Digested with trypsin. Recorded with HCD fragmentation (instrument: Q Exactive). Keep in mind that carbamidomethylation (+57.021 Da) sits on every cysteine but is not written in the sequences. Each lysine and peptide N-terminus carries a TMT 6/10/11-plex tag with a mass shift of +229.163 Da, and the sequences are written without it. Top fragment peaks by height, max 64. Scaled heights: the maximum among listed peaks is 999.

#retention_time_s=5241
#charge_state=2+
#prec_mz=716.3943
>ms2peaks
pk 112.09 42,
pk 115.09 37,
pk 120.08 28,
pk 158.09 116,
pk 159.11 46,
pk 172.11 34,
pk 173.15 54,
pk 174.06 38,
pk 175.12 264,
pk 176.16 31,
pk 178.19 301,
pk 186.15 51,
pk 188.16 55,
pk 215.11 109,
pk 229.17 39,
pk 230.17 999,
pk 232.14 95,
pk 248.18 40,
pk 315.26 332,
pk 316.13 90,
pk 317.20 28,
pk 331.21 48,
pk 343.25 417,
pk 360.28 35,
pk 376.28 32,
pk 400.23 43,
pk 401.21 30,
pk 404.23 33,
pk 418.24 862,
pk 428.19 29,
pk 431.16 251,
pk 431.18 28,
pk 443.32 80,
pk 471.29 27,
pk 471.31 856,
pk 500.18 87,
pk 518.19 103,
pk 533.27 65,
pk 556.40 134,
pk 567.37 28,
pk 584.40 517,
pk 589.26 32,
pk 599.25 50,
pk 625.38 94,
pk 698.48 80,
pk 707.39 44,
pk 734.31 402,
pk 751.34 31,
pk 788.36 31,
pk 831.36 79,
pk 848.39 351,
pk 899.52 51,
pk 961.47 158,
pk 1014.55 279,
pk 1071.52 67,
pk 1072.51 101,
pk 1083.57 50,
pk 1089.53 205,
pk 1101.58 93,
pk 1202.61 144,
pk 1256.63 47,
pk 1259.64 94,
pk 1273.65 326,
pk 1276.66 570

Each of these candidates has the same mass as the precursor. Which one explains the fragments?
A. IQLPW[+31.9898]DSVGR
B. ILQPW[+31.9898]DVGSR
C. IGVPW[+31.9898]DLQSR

A, peptide IQLPW[+31.9898]DSVGR.

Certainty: 0.90
Peak annotations: {"imm R-NH3": 112.09, "y1-NH3": 158.09, "y1": 175.12, "y2-NH3": 215.11, "tag ion": 230.17, "y2": 232.14, "a1": 315.26, "PW[+31.9898] internal": 316.13, "y3": 331.21, "b1": 343.25, "y4-H2O": 400.23, "y4-NH3": 401.21, "y4": 418.24, "PW[+31.9898]D internal": 431.16, "a2": 443.32, "b2": 471.31, "PW[+31.9898]DS internal": 518.19, "y5": 533.27, "a3": 556.40, "b3-NH3": 567.37, "b3": 584.40, "prec-H2O^2": 707.39, "y6-NH3": 734.31, "y6": 751.34, "y7-NH3": 831.36, "y7": 848.39, "b5": 899.52, "y8": 961.47, "b6": 1014.55, "y9-H2O": 1071.52, "y9-NH3": 1072.51, "b7-H2O": 1083.57, "y9": 1089.53, "b7": 1101.58}